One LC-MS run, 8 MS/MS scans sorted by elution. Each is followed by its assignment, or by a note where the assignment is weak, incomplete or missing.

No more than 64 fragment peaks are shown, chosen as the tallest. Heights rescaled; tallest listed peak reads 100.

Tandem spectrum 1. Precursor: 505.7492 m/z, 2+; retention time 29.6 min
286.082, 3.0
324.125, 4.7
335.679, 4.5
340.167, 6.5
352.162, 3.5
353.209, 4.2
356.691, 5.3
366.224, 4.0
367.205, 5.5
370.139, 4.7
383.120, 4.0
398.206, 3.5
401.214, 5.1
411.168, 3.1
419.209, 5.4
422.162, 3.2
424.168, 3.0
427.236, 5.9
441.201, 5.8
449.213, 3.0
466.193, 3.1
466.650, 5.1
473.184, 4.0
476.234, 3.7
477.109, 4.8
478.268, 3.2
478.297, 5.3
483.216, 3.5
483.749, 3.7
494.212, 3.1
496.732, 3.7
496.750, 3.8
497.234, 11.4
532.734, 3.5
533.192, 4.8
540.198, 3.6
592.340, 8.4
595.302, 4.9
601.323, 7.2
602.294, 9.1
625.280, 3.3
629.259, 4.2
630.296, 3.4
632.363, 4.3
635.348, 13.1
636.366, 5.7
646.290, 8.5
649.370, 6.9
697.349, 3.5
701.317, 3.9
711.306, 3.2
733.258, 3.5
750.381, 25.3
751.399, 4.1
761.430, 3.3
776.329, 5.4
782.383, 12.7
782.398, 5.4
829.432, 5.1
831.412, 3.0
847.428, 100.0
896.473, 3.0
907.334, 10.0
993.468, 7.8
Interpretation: YDT[Dehydrated]GNIFAK [0.60]; YD[Dehydrated]TGNIFAK [0.30]
Organism: Caulobacter vibrioides
Interpreted peaks (first sequence):
286.082, 3.0 "unassigned"
324.125, 4.7 "unassigned"
335.679, 4.5 "unassigned"
340.167, 6.5 "unassigned"
352.162, 3.5 "unassigned"
353.209, 4.2 "unassigned"
356.691, 5.3 "unassigned"
366.224, 4.0 "unassigned"
367.205, 5.5 "unassigned"
370.139, 4.7 "unassigned"
383.120, 4.0 "unassigned"
398.206, 3.5 "unassigned"
401.214, 5.1 "unassigned"
411.168, 3.1 "unassigned"
419.209, 5.4 "unassigned"
422.162, 3.2 "unassigned"
424.168, 3.0 "unassigned"
427.236, 5.9 "unassigned"
441.201, 5.8 "unassigned"
449.213, 3.0 "unassigned"
466.193, 3.1 "unassigned"
466.650, 5.1 "unassigned"
473.184, 4.0 "unassigned"
476.234, 3.7 "unassigned"
477.109, 4.8 "unassigned"
478.268, 3.2 "unassigned"
478.297, 5.3 "y4"
483.216, 3.5 "unassigned"
483.749, 3.7 "unassigned"
494.212, 3.1 "unassigned"
496.732, 3.7 "unassigned"
496.750, 3.8 "parent-H2O²⁺"
497.234, 11.4 "parent-NH3²⁺"
532.734, 3.5 "unassigned"
533.192, 4.8 "b5"
540.198, 3.6 "unassigned"
592.340, 8.4 "y5"
595.302, 4.9 "unassigned"
601.323, 7.2 "unassigned"
602.294, 9.1 "unassigned"
625.280, 3.3 "unassigned"
629.259, 4.2 "b6-NH3"
630.296, 3.4 "unassigned"
632.363, 4.3 "unassigned"
635.348, 13.1 "unassigned"
636.366, 5.7 "unassigned"
646.290, 8.5 "b6"
649.370, 6.9 "y6"
697.349, 3.5 "unassigned"
701.317, 3.9 "unassigned"
711.306, 3.2 "unassigned"
733.258, 3.5 "unassigned"
750.381, 25.3 "unassigned"
751.399, 4.1 "unassigned"
761.430, 3.3 "unassigned"
776.329, 5.4 "b7-NH3"
782.383, 12.7 "unassigned"
782.398, 5.4 "unassigned"
829.432, 5.1 "y8-H2O"
831.412, 3.0 "unassigned"
847.428, 100.0 "y8"
896.473, 3.0 "unassigned"
907.334, 10.0 "unassigned"
993.468, 7.8 "unassigned"

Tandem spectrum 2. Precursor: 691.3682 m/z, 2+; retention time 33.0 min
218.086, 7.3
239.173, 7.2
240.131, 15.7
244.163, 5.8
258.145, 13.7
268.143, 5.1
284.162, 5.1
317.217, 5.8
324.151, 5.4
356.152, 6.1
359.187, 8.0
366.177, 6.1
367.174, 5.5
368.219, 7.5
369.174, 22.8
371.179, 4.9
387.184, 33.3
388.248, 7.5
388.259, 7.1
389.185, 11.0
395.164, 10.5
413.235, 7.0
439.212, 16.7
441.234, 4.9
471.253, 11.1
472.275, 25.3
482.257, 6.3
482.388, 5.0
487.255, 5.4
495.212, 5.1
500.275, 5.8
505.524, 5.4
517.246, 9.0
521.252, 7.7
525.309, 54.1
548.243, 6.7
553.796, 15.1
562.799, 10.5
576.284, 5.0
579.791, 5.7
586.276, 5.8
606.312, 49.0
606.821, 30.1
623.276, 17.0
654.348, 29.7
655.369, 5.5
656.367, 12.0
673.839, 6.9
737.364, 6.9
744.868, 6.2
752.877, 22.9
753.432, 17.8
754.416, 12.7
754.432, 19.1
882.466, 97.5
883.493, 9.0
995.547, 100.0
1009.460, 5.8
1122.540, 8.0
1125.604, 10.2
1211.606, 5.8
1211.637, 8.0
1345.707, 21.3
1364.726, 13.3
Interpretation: GLSEIEVEHAGLK [0.99]
Mods: none
Chemical formula: C60H100N16O21
Mass error: -2.2 ppm
Bond coverage: 10 of 12
Organism: Caulobacter vibrioides
Interpreted peaks:
218.086, 7.3 "unassigned"
239.173, 7.2 "unassigned"
240.131, 15.7 "b3-H2O"
244.163, 5.8 "unassigned"
258.145, 13.7 "b3"
268.143, 5.1 "unassigned"
284.162, 5.1 "unassigned"
317.217, 5.8 "y3"
324.151, 5.4 "unassigned"
356.152, 6.1 "unassigned"
359.187, 8.0 "unassigned"
366.177, 6.1 "internal VEH"
367.174, 5.5 "unassigned"
368.219, 7.5 "unassigned"
369.174, 22.8 "b4-H2O"
371.179, 4.9 "unassigned"
387.184, 33.3 "b4"
388.248, 7.5 "unassigned"
388.259, 7.1 "y4"
389.185, 11.0 "unassigned"
395.164, 10.5 "internal EHAG"
413.235, 7.0 "unassigned"
439.212, 16.7 "unassigned"
441.234, 4.9 "unassigned"
471.253, 11.1 "unassigned"
472.275, 25.3 "a5"
482.257, 6.3 "b5-H2O"
482.388, 5.0 "unassigned"
487.255, 5.4 "unassigned"
495.212, 5.1 "unassigned"
500.275, 5.8 "b5"
505.524, 5.4 "unassigned"
517.246, 9.0 "unassigned"
521.252, 7.7 "unassigned"
525.309, 54.1 "y5"
548.243, 6.7 "unassigned"
553.796, 15.1 "y10-H2O²⁺"
562.799, 10.5 "y10²⁺"
576.284, 5.0 "unassigned"
579.791, 5.7 "unassigned"
586.276, 5.8 "unassigned"
606.312, 49.0 "y11²⁺"
606.821, 30.1 "unassigned"
623.276, 17.0 "unassigned"
654.348, 29.7 "y6"
655.369, 5.5 "unassigned"
656.367, 12.0 "unassigned"
673.839, 6.9 "unassigned"
737.364, 6.9 "unassigned"
744.868, 6.2 "unassigned"
752.877, 22.9 "unassigned"
753.432, 17.8 "y7"
754.416, 12.7 "unassigned"
754.432, 19.1 "unassigned"
882.466, 97.5 "y8"
883.493, 9.0 "unassigned"
995.547, 100.0 "y9"
1009.460, 5.8 "unassigned"
1122.540, 8.0 "b11"
1125.604, 10.2 "unassigned"
1211.606, 5.8 "unassigned"
1211.637, 8.0 "y11"
1345.707, 21.3 "unassigned"
1364.726, 13.3 "unassigned"

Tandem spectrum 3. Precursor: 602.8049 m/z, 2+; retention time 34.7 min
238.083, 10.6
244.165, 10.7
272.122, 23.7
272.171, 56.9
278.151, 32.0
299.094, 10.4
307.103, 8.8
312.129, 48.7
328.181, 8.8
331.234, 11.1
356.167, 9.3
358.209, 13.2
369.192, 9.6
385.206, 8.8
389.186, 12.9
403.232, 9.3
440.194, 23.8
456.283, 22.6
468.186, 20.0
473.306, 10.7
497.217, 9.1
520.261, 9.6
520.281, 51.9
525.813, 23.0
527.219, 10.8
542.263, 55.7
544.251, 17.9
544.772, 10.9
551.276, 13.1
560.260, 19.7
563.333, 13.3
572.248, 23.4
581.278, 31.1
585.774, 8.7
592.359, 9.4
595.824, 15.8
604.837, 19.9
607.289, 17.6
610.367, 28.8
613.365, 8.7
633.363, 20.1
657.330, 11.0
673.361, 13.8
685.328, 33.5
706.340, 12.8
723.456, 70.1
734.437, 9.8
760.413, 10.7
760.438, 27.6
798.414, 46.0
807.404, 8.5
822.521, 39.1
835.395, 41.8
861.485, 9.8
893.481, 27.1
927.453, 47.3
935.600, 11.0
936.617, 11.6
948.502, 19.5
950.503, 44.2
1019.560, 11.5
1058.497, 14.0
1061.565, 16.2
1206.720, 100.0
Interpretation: S[Dehydrated]GQGPYILEMK [0.85]
Mods: dehydration on S1
Chemical formula: C54H85N13O16S
Mass error: -0.5 ppm
Bond coverage: 7 of 10
Organism: Caulobacter vibrioides
Interpreted peaks:
238.083, 10.6 "b3-NH3"
244.165, 10.7 "unassigned"
272.122, 23.7 "unassigned"
272.171, 56.9 "unassigned"
278.151, 32.0 "y2"
299.094, 10.4 "unassigned"
307.103, 8.8 "unassigned"
312.129, 48.7 "b4"
328.181, 8.8 "unassigned"
331.234, 11.1 "unassigned"
356.167, 9.3 "unassigned"
358.209, 13.2 "unassigned"
369.192, 9.6 "unassigned"
385.206, 8.8 "unassigned"
389.186, 12.9 "y3-H2O"
403.232, 9.3 "unassigned"
440.194, 23.8 "unassigned"
456.283, 22.6 "unassigned"
468.186, 20.0 "unassigned"
473.306, 10.7 "unassigned"
497.217, 9.1 "unassigned"
520.261, 9.6 "unassigned"
520.281, 51.9 "y4"
525.813, 23.0 "unassigned"
527.219, 10.8 "unassigned"
542.263, 55.7 "unassigned"
544.251, 17.9 "a6"
544.772, 10.9 "unassigned"
551.276, 13.1 "unassigned"
560.260, 19.7 "unassigned"
563.333, 13.3 "unassigned"
572.248, 23.4 "b6"
581.278, 31.1 "unassigned"
585.774, 8.7 "unassigned"
592.359, 9.4 "unassigned"
595.824, 15.8 "unassigned"
604.837, 19.9 "unassigned"
607.289, 17.6 "unassigned"
610.367, 28.8 "unassigned"
613.365, 8.7 "unassigned"
633.363, 20.1 "y5"
657.330, 11.0 "a7"
673.361, 13.8 "unassigned"
685.328, 33.5 "b7"
706.340, 12.8 "unassigned"
723.456, 70.1 "unassigned"
734.437, 9.8 "unassigned"
760.413, 10.7 "unassigned"
760.438, 27.6 "unassigned"
798.414, 46.0 "b8"
807.404, 8.5 "unassigned"
822.521, 39.1 "unassigned"
835.395, 41.8 "unassigned"
861.485, 9.8 "unassigned"
893.481, 27.1 "y7"
927.453, 47.3 "b9"
935.600, 11.0 "unassigned"
936.617, 11.6 "unassigned"
948.502, 19.5 "unassigned"
950.503, 44.2 "y8"
1019.560, 11.5 "unassigned"
1058.497, 14.0 "b10"
1061.565, 16.2 "unassigned"
1206.720, 100.0 "unassigned"

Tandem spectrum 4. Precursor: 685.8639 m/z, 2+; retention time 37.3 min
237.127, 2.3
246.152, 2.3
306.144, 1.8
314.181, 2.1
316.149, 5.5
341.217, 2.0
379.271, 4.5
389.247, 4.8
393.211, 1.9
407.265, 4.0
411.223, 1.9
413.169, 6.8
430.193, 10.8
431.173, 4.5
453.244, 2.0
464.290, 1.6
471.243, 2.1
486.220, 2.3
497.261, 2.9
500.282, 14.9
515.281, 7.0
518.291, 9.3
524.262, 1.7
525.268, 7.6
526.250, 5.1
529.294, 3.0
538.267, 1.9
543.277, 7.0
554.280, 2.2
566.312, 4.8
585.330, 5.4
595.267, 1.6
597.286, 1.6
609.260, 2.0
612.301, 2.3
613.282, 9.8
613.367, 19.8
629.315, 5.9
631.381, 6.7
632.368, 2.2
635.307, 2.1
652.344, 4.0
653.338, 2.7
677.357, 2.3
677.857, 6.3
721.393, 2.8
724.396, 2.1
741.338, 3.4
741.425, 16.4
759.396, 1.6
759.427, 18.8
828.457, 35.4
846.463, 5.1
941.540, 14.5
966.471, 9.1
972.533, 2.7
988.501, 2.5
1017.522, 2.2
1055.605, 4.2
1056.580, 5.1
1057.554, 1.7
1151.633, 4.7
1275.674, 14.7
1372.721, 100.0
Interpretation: SDLNLSQIE[Dehydrated]TIR [0.70]; SDLNLSQIET[Dehydrated]IR [0.10]
Interpreted peaks (first sequence):
237.127, 2.3 "unassigned"
246.152, 2.3 "unassigned"
306.144, 1.8 "unassigned"
314.181, 2.1 "unassigned"
316.149, 5.5 "b3"
341.217, 2.0 "internal LNL"
379.271, 4.5 "unassigned"
389.247, 4.8 "y3"
393.211, 1.9 "unassigned"
407.265, 4.0 "unassigned"
411.223, 1.9 "unassigned"
413.169, 6.8 "b4-NH3"
430.193, 10.8 "b4"
431.173, 4.5 "unassigned"
453.244, 2.0 "unassigned"
464.290, 1.6 "unassigned"
471.243, 2.1 "unassigned"
486.220, 2.3 "unassigned"
497.261, 2.9 "unassigned"
500.282, 14.9 "y4"
515.281, 7.0 "a5"
518.291, 9.3 "unassigned"
524.262, 1.7 "unassigned"
525.268, 7.6 "b5-H2O"
526.250, 5.1 "b5-NH3"
529.294, 3.0 "unassigned"
538.267, 1.9 "unassigned"
543.277, 7.0 "b5"
554.280, 2.2 "unassigned"
566.312, 4.8 "unassigned"
585.330, 5.4 "unassigned"
595.267, 1.6 "unassigned"
597.286, 1.6 "unassigned"
609.260, 2.0 "unassigned"
612.301, 2.3 "b6-H2O"
613.282, 9.8 "b6-NH3"
613.367, 19.8 "y5"
629.315, 5.9 "unassigned"
631.381, 6.7 "unassigned"
632.368, 2.2 "unassigned"
635.307, 2.1 "unassigned"
652.344, 4.0 "unassigned"
653.338, 2.7 "unassigned"
677.357, 2.3 "parent-NH3²⁺"
677.857, 6.3 "unassigned"
721.393, 2.8 "unassigned"
724.396, 2.1 "y6-NH3"
741.338, 3.4 "b7-NH3"
741.425, 16.4 "y6"
759.396, 1.6 "unassigned"
759.427, 18.8 "unassigned"
828.457, 35.4 "y7"
846.463, 5.1 "unassigned"
941.540, 14.5 "y8"
966.471, 9.1 "unassigned"
972.533, 2.7 "unassigned"
988.501, 2.5 "unassigned"
1017.522, 2.2 "unassigned"
1055.605, 4.2 "unassigned"
1056.580, 5.1 "unassigned"
1057.554, 1.7 "unassigned"
1151.633, 4.7 "y10-NH3"
1275.674, 14.7 "unassigned"
1372.721, 100.0 "unassigned"

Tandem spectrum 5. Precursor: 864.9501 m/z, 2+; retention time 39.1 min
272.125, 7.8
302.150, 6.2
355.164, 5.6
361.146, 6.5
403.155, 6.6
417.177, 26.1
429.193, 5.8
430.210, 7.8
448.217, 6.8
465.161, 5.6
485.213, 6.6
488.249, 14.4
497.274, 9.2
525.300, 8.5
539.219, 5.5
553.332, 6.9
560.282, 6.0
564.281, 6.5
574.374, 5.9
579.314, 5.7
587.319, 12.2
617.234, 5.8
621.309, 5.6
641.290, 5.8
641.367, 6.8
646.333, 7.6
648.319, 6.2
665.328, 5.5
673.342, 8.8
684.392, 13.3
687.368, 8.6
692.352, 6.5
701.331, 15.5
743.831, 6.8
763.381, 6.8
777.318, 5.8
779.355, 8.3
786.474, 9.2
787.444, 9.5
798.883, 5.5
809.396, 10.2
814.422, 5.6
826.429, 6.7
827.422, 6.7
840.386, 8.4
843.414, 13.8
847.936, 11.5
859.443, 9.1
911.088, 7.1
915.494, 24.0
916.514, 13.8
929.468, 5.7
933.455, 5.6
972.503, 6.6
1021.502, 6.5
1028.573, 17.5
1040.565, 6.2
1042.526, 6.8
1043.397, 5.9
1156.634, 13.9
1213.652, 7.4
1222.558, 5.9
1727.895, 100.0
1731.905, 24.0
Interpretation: MLGDVGQIEVVQ[Deamidated]ANVR [0.40]; MLGDVGQIEVVQAN[Deamidated]VR [0.35]
Interpreted peaks (first sequence):
272.125, 7.8 "internal GDV"
302.150, 6.2 "b3"
355.164, 5.6 "unassigned"
361.146, 6.5 "unassigned"
403.155, 6.6 "unassigned"
417.177, 26.1 "b4"
429.193, 5.8 "unassigned"
430.210, 7.8 "unassigned"
448.217, 6.8 "unassigned"
465.161, 5.6 "unassigned"
485.213, 6.6 "unassigned"
488.249, 14.4 "unassigned"
497.274, 9.2 "unassigned"
525.300, 8.5 "unassigned"
539.219, 5.5 "unassigned"
553.332, 6.9 "unassigned"
560.282, 6.0 "unassigned"
564.281, 6.5 "unassigned"
574.374, 5.9 "unassigned"
579.314, 5.7 "unassigned"
587.319, 12.2 "unassigned"
617.234, 5.8 "unassigned"
621.309, 5.6 "unassigned"
641.290, 5.8 "unassigned"
641.367, 6.8 "unassigned"
646.333, 7.6 "unassigned"
648.319, 6.2 "unassigned"
665.328, 5.5 "unassigned"
673.342, 8.8 "unassigned"
684.392, 13.3 "unassigned"
687.368, 8.6 "y6"
692.352, 6.5 "unassigned"
701.331, 15.5 "b7"
743.831, 6.8 "unassigned"
763.381, 6.8 "unassigned"
777.318, 5.8 "unassigned"
779.355, 8.3 "unassigned"
786.474, 9.2 "unassigned"
787.444, 9.5 "unassigned"
798.883, 5.5 "unassigned"
809.396, 10.2 "unassigned"
814.422, 5.6 "b8"
826.429, 6.7 "unassigned"
827.422, 6.7 "unassigned"
840.386, 8.4 "unassigned"
843.414, 13.8 "unassigned"
847.936, 11.5 "unassigned"
859.443, 9.1 "unassigned"
911.088, 7.1 "unassigned"
915.494, 24.0 "y8"
916.514, 13.8 "unassigned"
929.468, 5.7 "unassigned"
933.455, 5.6 "unassigned"
972.503, 6.6 "unassigned"
1021.502, 6.5 "unassigned"
1028.573, 17.5 "y9"
1040.565, 6.2 "unassigned"
1042.526, 6.8 "b10"
1043.397, 5.9 "unassigned"
1156.634, 13.9 "y10"
1213.652, 7.4 "y11"
1222.558, 5.9 "unassigned"
1727.895, 100.0 "unassigned"
1731.905, 24.0 "unassigned"

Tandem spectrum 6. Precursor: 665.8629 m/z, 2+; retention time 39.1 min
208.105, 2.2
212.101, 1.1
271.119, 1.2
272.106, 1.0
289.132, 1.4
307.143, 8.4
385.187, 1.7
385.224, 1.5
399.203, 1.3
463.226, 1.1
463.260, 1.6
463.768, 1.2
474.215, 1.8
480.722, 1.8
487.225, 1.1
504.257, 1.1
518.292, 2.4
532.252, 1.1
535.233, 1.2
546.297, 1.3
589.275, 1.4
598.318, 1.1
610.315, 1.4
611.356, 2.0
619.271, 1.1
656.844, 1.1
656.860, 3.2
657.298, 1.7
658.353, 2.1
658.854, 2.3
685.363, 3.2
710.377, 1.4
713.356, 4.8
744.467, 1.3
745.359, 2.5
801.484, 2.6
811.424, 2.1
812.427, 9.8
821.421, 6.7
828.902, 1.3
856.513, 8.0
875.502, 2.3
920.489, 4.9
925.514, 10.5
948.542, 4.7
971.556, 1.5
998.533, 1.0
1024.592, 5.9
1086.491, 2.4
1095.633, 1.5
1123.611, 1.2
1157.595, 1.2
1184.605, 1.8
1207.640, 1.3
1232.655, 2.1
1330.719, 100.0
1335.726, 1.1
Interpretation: QPT[Dehydrated]FGSLVLVC[Carbamidomethyl]K [0.45]
Interpreted peaks:
208.105, 2.2 "b2-H2O"
212.101, 1.1 "unassigned"
271.119, 1.2 "unassigned"
272.106, 1.0 "unassigned"
289.132, 1.4 "y2-H2O"
307.143, 8.4 "y2"
385.187, 1.7 "internal PT[Dehydrated]FG"
385.224, 1.5 "unassigned"
399.203, 1.3 "unassigned"
463.226, 1.1 "unassigned"
463.260, 1.6 "unassigned"
463.768, 1.2 "unassigned"
474.215, 1.8 "unassigned"
480.722, 1.8 "unassigned"
487.225, 1.1 "unassigned"
504.257, 1.1 "unassigned"
518.292, 2.4 "unassigned"
532.252, 1.1 "unassigned"
535.233, 1.2 "unassigned"
546.297, 1.3 "unassigned"
589.275, 1.4 "unassigned"
598.318, 1.1 "unassigned"
610.315, 1.4 "unassigned"
611.356, 2.0 "unassigned"
619.271, 1.1 "unassigned"
656.844, 1.1 "unassigned"
656.860, 3.2 "parent-H2O²⁺"
657.298, 1.7 "unassigned"
658.353, 2.1 "unassigned"
658.854, 2.3 "unassigned"
685.363, 3.2 "a7"
710.377, 1.4 "unassigned"
713.356, 4.8 "b7"
744.467, 1.3 "unassigned"
745.359, 2.5 "unassigned"
801.484, 2.6 "unassigned"
811.424, 2.1 "unassigned"
812.427, 9.8 "b8"
821.421, 6.7 "unassigned"
828.902, 1.3 "unassigned"
856.513, 8.0 "unassigned"
875.502, 2.3 "y8"
920.489, 4.9 "unassigned"
925.514, 10.5 "b9"
948.542, 4.7 "unassigned"
971.556, 1.5 "unassigned"
998.533, 1.0 "unassigned"
1024.592, 5.9 "b10"
1086.491, 2.4 "unassigned"
1095.633, 1.5 "unassigned"
1123.611, 1.2 "unassigned"
1157.595, 1.2 "unassigned"
1184.605, 1.8 "b11"
1207.640, 1.3 "unassigned"
1232.655, 2.1 "unassigned"
1330.719, 100.0 "parent"
1335.726, 1.1 "unassigned"

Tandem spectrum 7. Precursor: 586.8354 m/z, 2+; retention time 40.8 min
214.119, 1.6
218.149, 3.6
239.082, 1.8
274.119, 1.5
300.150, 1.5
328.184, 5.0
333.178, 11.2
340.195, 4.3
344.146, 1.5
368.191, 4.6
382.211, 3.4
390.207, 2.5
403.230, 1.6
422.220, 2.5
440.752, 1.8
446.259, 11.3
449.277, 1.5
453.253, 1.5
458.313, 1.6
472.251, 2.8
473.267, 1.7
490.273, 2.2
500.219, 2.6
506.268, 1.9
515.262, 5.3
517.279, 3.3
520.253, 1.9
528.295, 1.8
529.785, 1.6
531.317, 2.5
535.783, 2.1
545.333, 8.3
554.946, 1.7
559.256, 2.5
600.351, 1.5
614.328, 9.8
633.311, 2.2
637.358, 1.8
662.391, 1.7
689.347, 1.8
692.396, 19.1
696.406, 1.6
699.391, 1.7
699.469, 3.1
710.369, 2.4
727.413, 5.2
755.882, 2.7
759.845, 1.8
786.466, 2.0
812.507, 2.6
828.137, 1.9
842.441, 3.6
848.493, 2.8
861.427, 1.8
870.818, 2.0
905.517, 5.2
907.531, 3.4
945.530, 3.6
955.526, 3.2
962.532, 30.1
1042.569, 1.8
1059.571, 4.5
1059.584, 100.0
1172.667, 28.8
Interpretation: LPGGGVFVIDAK [0.99]
Mods: none
Chemical formula: C55H89N13O15
Mass error: -3.3 ppm
Bond coverage: 10 of 11
Organism: Caulobacter vibrioides
Interpreted peaks:
214.119, 1.6 "internal GGV"
218.149, 3.6 "y2"
239.082, 1.8 "unassigned"
274.119, 1.5 "unassigned"
300.150, 1.5 "unassigned"
328.184, 5.0 "internal VID"
333.178, 11.2 "y3"
340.195, 4.3 "unassigned"
344.146, 1.5 "unassigned"
368.191, 4.6 "internal PGGGV"
382.211, 3.4 "b5"
390.207, 2.5 "unassigned"
403.230, 1.6 "unassigned"
422.220, 2.5 "unassigned"
440.752, 1.8 "unassigned"
446.259, 11.3 "y4"
449.277, 1.5 "unassigned"
453.253, 1.5 "y9²⁺"
458.313, 1.6 "unassigned"
472.251, 2.8 "unassigned"
473.267, 1.7 "unassigned"
490.273, 2.2 "unassigned"
500.219, 2.6 "unassigned"
506.268, 1.9 "unassigned"
515.262, 5.3 "internal PGGGVF"
517.279, 3.3 "unassigned"
520.253, 1.9 "unassigned"
528.295, 1.8 "y5-NH3"
529.785, 1.6 "unassigned"
531.317, 2.5 "unassigned"
535.783, 2.1 "unassigned"
545.333, 8.3 "y5"
554.946, 1.7 "unassigned"
559.256, 2.5 "unassigned"
600.351, 1.5 "unassigned"
614.328, 9.8 "unassigned"
633.311, 2.2 "unassigned"
637.358, 1.8 "unassigned"
662.391, 1.7 "unassigned"
689.347, 1.8 "unassigned"
692.396, 19.1 "y6"
696.406, 1.6 "unassigned"
699.391, 1.7 "unassigned"
699.469, 3.1 "unassigned"
710.369, 2.4 "unassigned"
727.413, 5.2 "b8"
755.882, 2.7 "unassigned"
759.845, 1.8 "unassigned"
786.466, 2.0 "unassigned"
812.507, 2.6 "unassigned"
828.137, 1.9 "unassigned"
842.441, 3.6 "unassigned"
848.493, 2.8 "y8"
861.427, 1.8 "unassigned"
870.818, 2.0 "unassigned"
905.517, 5.2 "y9"
907.531, 3.4 "unassigned"
945.530, 3.6 "unassigned"
955.526, 3.2 "b10"
962.532, 30.1 "y10"
1042.569, 1.8 "y11-NH3"
1059.571, 4.5 "unassigned"
1059.584, 100.0 "y11"
1172.667, 28.8 "parent"

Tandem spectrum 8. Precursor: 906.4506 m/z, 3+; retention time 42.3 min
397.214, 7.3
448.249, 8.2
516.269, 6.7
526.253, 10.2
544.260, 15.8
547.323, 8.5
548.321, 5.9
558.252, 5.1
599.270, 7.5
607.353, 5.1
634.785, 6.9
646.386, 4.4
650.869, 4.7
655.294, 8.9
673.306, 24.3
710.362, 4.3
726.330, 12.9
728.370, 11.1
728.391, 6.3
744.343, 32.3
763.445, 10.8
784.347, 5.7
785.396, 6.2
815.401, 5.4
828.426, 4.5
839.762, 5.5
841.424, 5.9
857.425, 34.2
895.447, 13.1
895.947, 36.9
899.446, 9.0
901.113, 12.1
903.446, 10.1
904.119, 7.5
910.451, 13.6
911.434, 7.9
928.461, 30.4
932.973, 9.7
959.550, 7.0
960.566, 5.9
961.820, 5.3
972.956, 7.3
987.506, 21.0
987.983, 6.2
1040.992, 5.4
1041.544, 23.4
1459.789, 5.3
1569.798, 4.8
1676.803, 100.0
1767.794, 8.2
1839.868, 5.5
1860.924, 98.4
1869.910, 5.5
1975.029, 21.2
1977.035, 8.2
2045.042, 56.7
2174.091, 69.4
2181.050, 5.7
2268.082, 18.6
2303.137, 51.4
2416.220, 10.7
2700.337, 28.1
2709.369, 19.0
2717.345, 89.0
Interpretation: AETLEEAIALPSEHQYGN[Deamidated]GVAIFTR [0.75]; AETLEEAIALPSEHQ[Deamidated]YGNGVAIFTR [0.10]
Organism: Caulobacter vibrioides
Interpreted peaks (first sequence):
397.214, 7.3 "unassigned"
448.249, 8.2 "unassigned"
516.269, 6.7 "a5"
526.253, 10.2 "b5-H2O"
544.260, 15.8 "b5"
547.323, 8.5 "unassigned"
548.321, 5.9 "unassigned"
558.252, 5.1 "unassigned"
599.270, 7.5 "unassigned"
607.353, 5.1 "y5"
634.785, 6.9 "unassigned"
646.386, 4.4 "unassigned"
650.869, 4.7 "unassigned"
655.294, 8.9 "b6-H2O"
673.306, 24.3 "b6"
710.362, 4.3 "unassigned"
726.330, 12.9 "b7-H2O"
728.370, 11.1 "unassigned"
728.391, 6.3 "unassigned"
744.343, 32.3 "b7"
763.445, 10.8 "y7"
784.347, 5.7 "unassigned"
785.396, 6.2 "unassigned"
815.401, 5.4 "unassigned"
828.426, 4.5 "unassigned"
839.762, 5.5 "y23³⁺"
841.424, 5.9 "unassigned"
857.425, 34.2 "b8"
895.447, 13.1 "y16²⁺"
895.947, 36.9 "unassigned"
899.446, 9.0 "unassigned"
901.113, 12.1 "unassigned"
903.446, 10.1 "unassigned"
904.119, 7.5 "unassigned"
910.451, 13.6 "b9-H2O"
911.434, 7.9 "b17-H2O²⁺"
928.461, 30.4 "b9"
932.973, 9.7 "unassigned"
959.550, 7.0 "unassigned"
960.566, 5.9 "unassigned"
961.820, 5.3 "unassigned"
972.956, 7.3 "unassigned"
987.506, 21.0 "y18²⁺"
987.983, 6.2 "unassigned"
1040.992, 5.4 "unassigned"
1041.544, 23.4 "b10"
1459.789, 5.3 "unassigned"
1569.798, 4.8 "unassigned"
1676.803, 100.0 "y15"
1767.794, 8.2 "unassigned"
1839.868, 5.5 "b17"
1860.924, 98.4 "y17"
1869.910, 5.5 "unassigned"
1975.029, 21.2 "unassigned"
1977.035, 8.2 "unassigned"
2045.042, 56.7 "y19"
2174.091, 69.4 "y20"
2181.050, 5.7 "unassigned"
2268.082, 18.6 "unassigned"
2303.137, 51.4 "y21"
2416.220, 10.7 "y22"
2700.337, 28.1 "unassigned"
2709.369, 19.0 "unassigned"
2717.345, 89.0 "parent"

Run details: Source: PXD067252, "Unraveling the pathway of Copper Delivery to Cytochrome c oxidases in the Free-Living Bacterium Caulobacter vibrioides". The sample derives from Caulobacter vibrioides NA1000. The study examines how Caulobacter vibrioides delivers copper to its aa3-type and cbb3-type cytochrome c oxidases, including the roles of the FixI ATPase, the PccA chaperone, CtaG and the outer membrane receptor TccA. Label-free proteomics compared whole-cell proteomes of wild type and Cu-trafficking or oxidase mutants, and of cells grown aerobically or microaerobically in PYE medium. Sample details: strain: NA1000; material: whole cells. Digest: trypsin. Source instrument: timsTOF Pro.